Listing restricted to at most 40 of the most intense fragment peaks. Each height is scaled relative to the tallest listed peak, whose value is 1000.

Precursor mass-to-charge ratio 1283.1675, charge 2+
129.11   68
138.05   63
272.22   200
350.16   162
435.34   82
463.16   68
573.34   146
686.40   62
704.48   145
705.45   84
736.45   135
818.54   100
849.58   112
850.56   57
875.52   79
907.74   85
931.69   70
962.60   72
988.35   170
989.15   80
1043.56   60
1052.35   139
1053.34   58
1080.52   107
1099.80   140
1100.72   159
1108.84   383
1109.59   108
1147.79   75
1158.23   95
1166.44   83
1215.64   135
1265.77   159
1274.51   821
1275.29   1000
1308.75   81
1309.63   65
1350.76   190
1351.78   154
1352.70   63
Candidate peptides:
1. FSDLKLNGPQDHNHLLYSTIPR: 0.99
Precursor mass error: +2.7 ppm; Observed mass: 2564.320 Da
Peak identities: 272.22 [y2] | 350.16 [b3] | 435.34 [a4] | 463.16 [b4] | 573.34 [y5 or b5-H2O] | 686.40 [b6-H2O] | 704.48 [b6] | 705.45 [b6 M+1] | 736.45 [y6] | 818.54 [b7] | 849.58 [y7] | 850.56 [y7 M+1] | 875.52 [b8] | 931.69 [y16^2] | 962.60 [y8] | 988.35 [y17^2] | 1052.35 [y18^2] | 1099.80 [y9 or y19-H2O^2] | 1100.72 [b10] | 1108.84 [y19^2] | 1147.79 [b20^2] | 1166.44 [y20^2] | 1215.64 [b11] | 1274.51 [precursor-H2O^2] | 1350.76 [y11] | 1351.78 [y11 M+1] | 1352.70 [b12]

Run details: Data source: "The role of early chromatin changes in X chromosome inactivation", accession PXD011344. The sample under study is from Mus musculus. Protein digestion was performed with trypsin. Fragmentation: HCD; instrument: Orbitrap Fusion. Expect fragment mass errors of up to 0.5 m/z.